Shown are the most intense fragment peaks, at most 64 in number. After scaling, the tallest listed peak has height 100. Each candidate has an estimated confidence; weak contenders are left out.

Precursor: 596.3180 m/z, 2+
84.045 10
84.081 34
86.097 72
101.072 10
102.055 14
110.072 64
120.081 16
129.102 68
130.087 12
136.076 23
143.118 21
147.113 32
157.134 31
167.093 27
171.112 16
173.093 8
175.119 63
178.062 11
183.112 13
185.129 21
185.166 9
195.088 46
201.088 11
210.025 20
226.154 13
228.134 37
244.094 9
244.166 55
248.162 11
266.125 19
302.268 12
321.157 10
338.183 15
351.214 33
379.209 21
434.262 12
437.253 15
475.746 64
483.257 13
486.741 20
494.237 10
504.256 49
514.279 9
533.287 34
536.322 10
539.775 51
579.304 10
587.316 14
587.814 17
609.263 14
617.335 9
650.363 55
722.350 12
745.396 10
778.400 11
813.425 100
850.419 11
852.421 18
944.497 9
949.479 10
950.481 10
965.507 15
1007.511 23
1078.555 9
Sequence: LAGHYNVVYR (prob. 0.99)
Modified residues: none
Intensity explained: 56%
Bonds covered: 9 of 9
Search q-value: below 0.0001
Source protein: Glycine cleavage system P protein (Esi_0221_0023, D7FRW0)
Location: 831-840
Residues the ladder does not order: none
Ion assignments: {"86.10": "imm(L/I)", "110.07": "imm(H)", "136.08": "imm(Y)", "157.13": "a2", "167.09": "internal-GH-CO", "175.12": "y1", "185.13": "b2", "195.09": "internal-GH", "266.13": "internal-AGH", "321.16": "y2-NH3", "338.18": "y2", "351.21": "a4", "379.21": "b4", "437.25": "y3", "475.75": "y7^2", "504.26": "y8^2", "536.32": "y4", "539.78": "y9^2", "587.32": "precursor-H2O^2", "587.81": "precursor-H2O^2 M+1", "650.36": "y5", "813.43": "y6", "950.48": "y7", "1007.51": "y8"}

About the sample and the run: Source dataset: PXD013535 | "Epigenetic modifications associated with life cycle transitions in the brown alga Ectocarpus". The specimen is from Ectocarpus siliculosus. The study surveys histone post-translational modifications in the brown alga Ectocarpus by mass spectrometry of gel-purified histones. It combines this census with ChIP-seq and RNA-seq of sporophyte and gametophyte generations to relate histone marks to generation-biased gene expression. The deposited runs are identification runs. Conditions of this sample: strain: Ec32; material: histones from isolated nuclei; extract: acid-extracted histones, SDS-PAGE gel band, protease digest. The proteins were cleaved with trypsin. For these measurements the instrument was Q Exactive HF-X and fragmentation was done by HCD.